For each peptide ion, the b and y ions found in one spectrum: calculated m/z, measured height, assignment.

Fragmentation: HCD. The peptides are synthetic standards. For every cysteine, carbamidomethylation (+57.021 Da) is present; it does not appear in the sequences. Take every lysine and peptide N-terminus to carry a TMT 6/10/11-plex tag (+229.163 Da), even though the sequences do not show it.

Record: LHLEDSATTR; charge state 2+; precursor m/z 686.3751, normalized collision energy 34
175.1190 55 y1
343.2543 56 b1
448.2514 6 y4
462.7531 14 b6++
480.3132 30 b2
498.2716 8 b7++
515.2516 22 y9++
535.2834 100 y5
593.3973 14 b3
650.3104 20 y6
722.4398 17 b4
779.3530 25 y7
837.4668 63 b5
892.4371 28 y8
924.4988 9 b6
995.5359 7 b7
1029.4960 48 y9

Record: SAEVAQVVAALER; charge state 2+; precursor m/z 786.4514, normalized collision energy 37
175.1190 100 y1
304.1616 6 y2
317.2022 34 b1
388.2393 21 b2
417.2456 5 y3
488.2827 8 y4
517.2819 60 b3
559.3198 12 y5
616.3503 41 b4
658.3882 12 y6
687.3875 29 b5
757.4567 15 y7
815.4460 57 b6
885.5153 15 y8
914.5145 29 b7
956.5524 34 y9
1013.5829 17 b8
1055.6207 23 y10
1084.6200 15 b9
1155.6571 5 b10
1184.6633 16 y11
1255.7004 14 y12
1397.7838 10 b12

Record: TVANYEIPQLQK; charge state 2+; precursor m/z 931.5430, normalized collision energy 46
331.2179 100 b1
376.2757 43 y1
430.2863 63 b2
501.3234 54 b3
504.3343 26 y2
615.3663 86 b4
617.4184 18 y3
745.4769 5 y4
778.4297 36 b5
842.5297 25 y5
907.4723 46 b6
955.6138 1 y6
1020.5563 4 b7

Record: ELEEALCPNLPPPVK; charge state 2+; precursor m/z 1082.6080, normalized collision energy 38
359.2128 23 b1
376.2757 32 y1
472.2969 14 b2
475.3441 3 y2
572.3969 38 y3
601.3395 24 b3
669.4497 67 y4
730.3821 42 b4
766.5024 100 y5
801.4192 54 b5
879.5865 4 y6
914.5032 37 b6
1074.5339 31 b7
1090.6823 6 y8
1285.6295 11 b9
1398.7136 5 b10

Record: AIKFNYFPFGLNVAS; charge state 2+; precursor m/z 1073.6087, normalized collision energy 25
301.2073 1 b1
390.1983 2 y4
414.2914 2 b2
560.3038 1 y6
671.8998 16 b7++
720.4262 2 b8++
771.5493 3 b3
793.9604 13 b9++
804.4250 29 y8
822.4711 13 b10++
879.0132 31 b11++
918.6177 3 b4
936.0346 57 b12++
951.4935 5 y9
985.5688 100 b13++
1021.0874 65 b14++
1032.6606 4 b5
1195.7240 7 b6
1342.7924 20 b7
1586.9136 2 b9

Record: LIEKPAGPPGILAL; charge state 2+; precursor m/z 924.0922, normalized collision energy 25
343.2543 8 b1
456.3383 6 b2
583.3813 3 y6
584.3787 8 b7++
585.3809 8 b3
632.9051 8 b8++
680.4341 17 y7
681.4315 5 b9++
709.9422 12 b10++
737.4556 6 y8
766.4843 78 b11++
823.0263 100 b12++
858.5449 96 b13++
905.5455 12 y10
942.6389 14 b4
1110.7288 5 b6
1167.7501 8 b7
1262.8033 2 y11
1391.8459 1 y12
1504.9301 1 y13

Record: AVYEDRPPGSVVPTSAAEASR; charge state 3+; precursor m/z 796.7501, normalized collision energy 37
175.1190 65 y1
262.1510 7 y2
301.2073 54 b1
333.1881 38 y3
400.2757 39 b2
445.2223 11 y9++
462.2307 4 y4
482.2585 48 b6++
530.7849 3 b7++
533.2678 7 y5
563.3391 26 b3
604.3049 15 y6
607.8220 3 b9++
651.3380 15 b10++
664.8439 3 y14++
691.3369 17 y7
692.3817 38 b4
700.8722 41 b11++
713.3702 34 y15++
750.4064 82 b12++
791.4208 89 y16++
792.3846 23 y8
798.9328 4 b13++
807.4086 50 b5
848.9343 40 y17++
849.4567 39 b14++
889.4374 100 y9
892.9727 23 b15++
913.4556 7 y18++
963.5097 8 b6
964.0098 16 b17++
988.5058 28 y10
994.9872 21 y19++
1028.5310 33 b18++
1044.5215 31 y20++
1064.0496 4 b19++
1087.5742 14 y11
1107.5657 28 b20++
1174.6062 9 y12
1231.6277 12 y13
1328.6804 17 y14
1425.7333 51 y15
1499.8055 8 b12

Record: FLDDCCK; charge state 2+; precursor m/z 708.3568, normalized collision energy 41
376.2757 37 y1
377.2386 100 b1
490.3227 26 b2
536.3064 28 y2
605.3496 60 b3
696.3370 49 y3
720.3766 54 b4
811.3640 30 y4
880.4072 7 b5
926.3909 17 y5
1039.4750 15 y6

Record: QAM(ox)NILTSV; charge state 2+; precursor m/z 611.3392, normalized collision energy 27
118.0863 6 y1
205.1183 63 y2
306.1660 42 y3
358.2288 3 b1
419.2500 8 y4
429.2659 4 b2
576.3013 14 b3
690.3442 61 b4
803.4283 100 b5
916.5123 92 b6
1017.5601 37 b7

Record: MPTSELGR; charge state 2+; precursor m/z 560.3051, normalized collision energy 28
175.1190 22 y1
232.1404 2 y2
345.2245 55 y3
361.2107 100 b1
380.2034 4 y7++
646.3431 5 b4
759.3995 92 y7
775.3857 47 b5
888.4698 13 b6
945.4913 10 b7

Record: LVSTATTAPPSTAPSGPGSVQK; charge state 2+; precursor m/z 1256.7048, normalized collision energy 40
343.2543 75 b1
376.2757 38 y1
442.3227 56 b2
504.3343 38 y2
529.3547 35 b3
603.4027 16 y3
630.4024 41 b4
690.4348 9 y4
701.4395 51 b5
747.4562 5 y5
769.9224 12 y14++
802.4872 54 b6
844.5090 35 y6
901.5305 37 y7
903.5349 44 b7
974.5720 33 b8
988.5625 12 y8
1085.6152 100 y9
1156.6523 19 y10
1257.7001 6 y11
1344.7321 8 y12
1441.7848 15 y13
1538.8376 32 y14
1609.8748 3 y15

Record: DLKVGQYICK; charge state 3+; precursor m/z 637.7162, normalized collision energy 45
345.1971 100 b1
376.2757 63 y1
408.2732 28 b3++
457.8074 10 b4++
458.2812 27 b2
486.3181 20 b5++
536.3064 48 y2
550.3474 58 b6++
631.8791 19 b7++
649.3904 24 y3
688.4211 4 b8++
727.4337 2 y8++
783.9757 6 y9++
812.4538 14 y4
815.5391 12 b3
914.6075 5 b4
940.5123 3 y5
971.6290 4 b5
997.5338 15 y6
1096.6022 7 y7
1099.6876 8 b6
1262.7509 3 b7